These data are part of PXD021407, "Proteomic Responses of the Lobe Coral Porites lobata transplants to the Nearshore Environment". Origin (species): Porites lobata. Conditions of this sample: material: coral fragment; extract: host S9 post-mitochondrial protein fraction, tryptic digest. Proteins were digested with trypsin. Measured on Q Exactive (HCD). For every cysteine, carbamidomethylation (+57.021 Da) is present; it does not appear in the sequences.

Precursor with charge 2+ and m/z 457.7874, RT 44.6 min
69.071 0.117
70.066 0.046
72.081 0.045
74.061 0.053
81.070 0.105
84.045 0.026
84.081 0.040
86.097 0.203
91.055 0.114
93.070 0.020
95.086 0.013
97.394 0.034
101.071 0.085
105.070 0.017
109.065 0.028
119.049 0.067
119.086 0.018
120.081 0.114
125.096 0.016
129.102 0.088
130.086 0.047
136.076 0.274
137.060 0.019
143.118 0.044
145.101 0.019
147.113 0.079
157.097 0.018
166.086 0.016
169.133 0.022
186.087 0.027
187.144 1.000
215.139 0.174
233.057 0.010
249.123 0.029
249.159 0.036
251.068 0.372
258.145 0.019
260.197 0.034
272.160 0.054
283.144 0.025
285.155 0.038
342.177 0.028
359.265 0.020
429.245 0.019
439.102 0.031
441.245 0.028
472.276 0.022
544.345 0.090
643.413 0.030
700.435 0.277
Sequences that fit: {"TLGVGQVIK": 0.99}
Matched intensity: 59%
Backbone bonds with an ion: 6 of 8
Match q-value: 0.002
From protein: peptidylprolyl isomerase (PLOB_00020486, A0ABN8NNU9)
Species: Porites lobata
Peptide ends: one end was not made by the enzyme
Annotation: 147.11 (y(1)) | 260.20 (y(2)) | 359.27 (y(3)) | 544.35 (y(5)) | 643.41 (y(6)) | 700.44 (y(7)) | 215.14 (b(2)) | 272.16 (b(3)) | 129.10 (y(1)-H2O) | 130.09 (y(1)-NH3) | 74.06 (a(1)) | 187.14 (a(2)) | 157.10 (internal GV) | 186.09 (internal GQ) | 285.16 (internal VGQ) | 342.18 (internal GVGQ) | 72.08 (imm V) | 84.05 (imm Q-NH3) | 84.08 (imm K-NH3) | 86.10 (imm L/I) | 101.07 (imm Q)